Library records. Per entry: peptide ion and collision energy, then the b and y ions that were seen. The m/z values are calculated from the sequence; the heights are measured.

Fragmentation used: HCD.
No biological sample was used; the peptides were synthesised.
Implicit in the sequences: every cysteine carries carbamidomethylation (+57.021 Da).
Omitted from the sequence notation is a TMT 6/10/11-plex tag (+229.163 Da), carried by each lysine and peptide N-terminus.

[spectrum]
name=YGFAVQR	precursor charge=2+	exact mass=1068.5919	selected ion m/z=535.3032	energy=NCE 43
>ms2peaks
175.119: 100 (y1)
303.178: 11 (y2)
393.234: 23 (b1)
402.246: 6 (y3)
450.255: 46 (b2)
473.283: 8 (y4)
597.323: 100 (b3)
620.352: 4 (y5)
668.361: 96 (b4)
677.373: 20 (y6)
767.429: 15 (b5)

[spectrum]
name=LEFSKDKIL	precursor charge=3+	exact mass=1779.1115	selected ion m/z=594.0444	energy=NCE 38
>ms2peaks
245.186: 2 (y2)
343.254: 32 (b1)
472.297: 32 (b2)
532.331: 10 (b5^2)
537.868: 5 (y5^2)
581.384: 15 (y6^2)
589.845: 100 (b6^2)
602.444: 66 (y3)
619.365: 10 (b3)
654.918: 29 (y7^2)
706.397: 4 (b4)
717.471: 8 (y4)
719.440: 33 (y8^2)
768.474: 1 (b7^2)
1161.761: 1 (y6)
1178.682: 2 (b6)

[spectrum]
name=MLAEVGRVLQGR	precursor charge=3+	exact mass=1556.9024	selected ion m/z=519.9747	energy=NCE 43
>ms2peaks
175.119: 48 (y1)
232.140: 18 (y2)
360.199: 30 (y3)
361.211: 57 (b1)
364.730: 4 (y6^2)
393.241: 7 (y7^2)
442.775: 93 (y8^2)
473.283: 52 (y4)
474.295: 77 (b2)
493.786: 43 (b7^2)
507.296: 5 (y9^2)
542.815: 21 (y10^2)
543.321: 20 (b8^2)
545.332: 86 (b3)
572.352: 50 (y5)
599.357: 29 (y11^2)
599.863: 29 (b9^2)
663.892: 11 (b10^2)
674.374: 100 (b4)
692.403: 16 (b11^2)
728.453: 5 (y6)
773.443: 11 (b5)
830.464: 7 (b6)

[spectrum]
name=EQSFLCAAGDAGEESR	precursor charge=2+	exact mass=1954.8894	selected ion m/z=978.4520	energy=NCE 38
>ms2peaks
175.119: 31 (y1)
262.151: 39 (y2)
359.213: 39 (b1)
391.194: 18 (y3)
487.271: 26 (b2)
574.303: 27 (b3)
577.258: 7 (y5)
648.295: 100 (y6)
721.372: 34 (b4)
763.322: 6 (y7)
820.343: 7 (y8)
834.456: 27 (b5)
891.380: 7 (y9)
962.417: 11 (y10)
994.487: 16 (b6)
1065.524: 12 (b7)
1122.448: 13 (y11)
1136.561: 7 (b8)
1193.582: 4 (b9)
1235.532: 8 (y12)
1308.609: 15 (b10)
1382.600: 5 (y13)
1469.633: 6 (y14)
1597.691: 5 (y15)

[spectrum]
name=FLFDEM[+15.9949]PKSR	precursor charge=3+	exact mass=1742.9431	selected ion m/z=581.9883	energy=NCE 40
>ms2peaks
175.119: 27 (y1)
262.151: 6 (y2)
358.734: 24 (y4^2)
377.239: 41 (b1)
432.252: 3 (y5^2)
490.323: 44 (b2)
496.773: 5 (y6^2)
619.409: 1 (y3)
637.391: 21 (b3)
684.363: 2 (y9^2)
716.462: 14 (y4)
752.418: 100 (b4)
785.423: 1 (b9^2)
881.461: 36 (b5)
1367.719: 11 (y9)

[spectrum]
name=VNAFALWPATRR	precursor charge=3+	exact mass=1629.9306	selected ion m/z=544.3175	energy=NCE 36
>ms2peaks
175.119: 37 (y1)
300.682: 54 (y5^2)
329.239: 6 (b1)
393.722: 19 (y6^2)
432.268: 3 (y3)
443.282: 9 (b2)
450.264: 5 (y7^2)
485.783: 3 (y8^2)
503.305: 7 (y4)
514.319: 37 (b3)
594.835: 1 (y10^2)
600.358: 69 (y5)
651.857: 6 (y11^2)
661.387: 40 (b4)
728.917: 6 (b11^2)
732.424: 100 (b5)
786.437: 11 (y6)
845.508: 68 (b6)
899.521: 3 (y7)
970.558: 2 (y8)
1031.588: 5 (b7)

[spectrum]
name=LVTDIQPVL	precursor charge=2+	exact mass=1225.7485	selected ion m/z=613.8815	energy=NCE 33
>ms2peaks
231.170: 8 (y2)
328.223: 53 (y3)
343.254: 5 (b1)
442.323: 11 (b2)
543.370: 5 (b3)
658.397: 80 (b4)
771.481: 44 (b5)
899.540: 100 (b6)

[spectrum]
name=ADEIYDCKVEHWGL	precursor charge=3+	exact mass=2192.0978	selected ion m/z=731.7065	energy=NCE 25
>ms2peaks
301.207: 3 (b1)
375.203: 24 (y3)
416.234: 9 (b2)
512.262: 22 (y4)
545.277: 7 (b3)
629.334: 28 (y8^2)
641.304: 7 (y5)
658.361: 12 (b4)
686.848: 4 (y9^2)
727.374: 31 (b8^2)
740.373: 4 (y6)
768.379: 3 (y10^2)
776.908: 31 (b9^2)
821.424: 3 (b5)
841.429: 100 (b10^2)
889.443: 3 (y12^2)
909.958: 79 (b11^2)
936.451: 16 (b6)

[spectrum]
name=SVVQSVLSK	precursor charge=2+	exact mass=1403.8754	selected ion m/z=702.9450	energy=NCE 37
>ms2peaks
317.202: 82 (b1)
376.276: 50 (y1)
416.271: 100 (b2)
463.308: 68 (y2)
515.339: 69 (b3)
576.392: 56 (y3)
643.398: 46 (b4)
675.460: 21 (y4)
730.430: 38 (b5)
762.492: 45 (y5)
829.498: 26 (b6)
890.551: 30 (y6)
942.582: 21 (b7)
989.619: 27 (y7)
1029.614: 9 (b8)
1088.688: 10 (y8)

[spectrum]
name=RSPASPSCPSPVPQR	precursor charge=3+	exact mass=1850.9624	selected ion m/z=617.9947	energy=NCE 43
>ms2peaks
175.119: 54 (y1)
193.639: 9 (b1^2)
200.619: 4 (y3^2)
237.155: 9 (b2^2)
285.682: 2 (b3^2)
298.679: 8 (y5^2)
303.178: 5 (y2)
321.200: 11 (b4^2)
364.716: 34 (b5^2)
386.271: 17 (b1)
390.722: 5 (y7^2)
400.230: 100 (y3)
413.243: 16 (b6^2)
456.759: 31 (b7^2)
470.737: 2 (y8^2)
473.303: 7 (b2)
499.299: 11 (y4)
536.774: 39 (b8^2)
570.356: 2 (b3)
585.300: 5 (b9^2)
596.352: 97 (y5)
628.816: 21 (b10^2)
641.393: 8 (b4)
677.343: 3 (b11^2)
683.383: 43 (y6)
726.877: 4 (b12^2)
728.425: 15 (b5)
780.436: 98 (y7)
912.510: 9 (b7)
940.467: 10 (y8)
1027.499: 12 (y9)
1072.541: 3 (b8)
1124.552: 7 (y10)
1211.584: 1 (y11)
1256.625: 1 (b10)
1379.674: 1 (y13)

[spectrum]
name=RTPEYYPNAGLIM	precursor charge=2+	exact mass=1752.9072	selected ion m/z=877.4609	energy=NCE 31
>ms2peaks
150.058: 3 (y1)
263.142: 12 (y2)
386.271: 3 (b1)
487.319: 2 (b2)
520.274: 8 (b6^2)
568.801: 5 (b7^2)
625.822: 16 (b8^2)
661.341: 16 (b9^2)
689.851: 100 (b10^2)
713.414: 5 (b4)
715.381: 8 (y7)
746.393: 100 (b11^2)
802.935: 34 (b12^2)
876.478: 5 (b5)
878.444: 3 (y8)
1039.541: 14 (b6)
1250.637: 2 (b8)
1321.674: 1 (b9)
1378.695: 5 (b10)
1491.779: 4 (b11)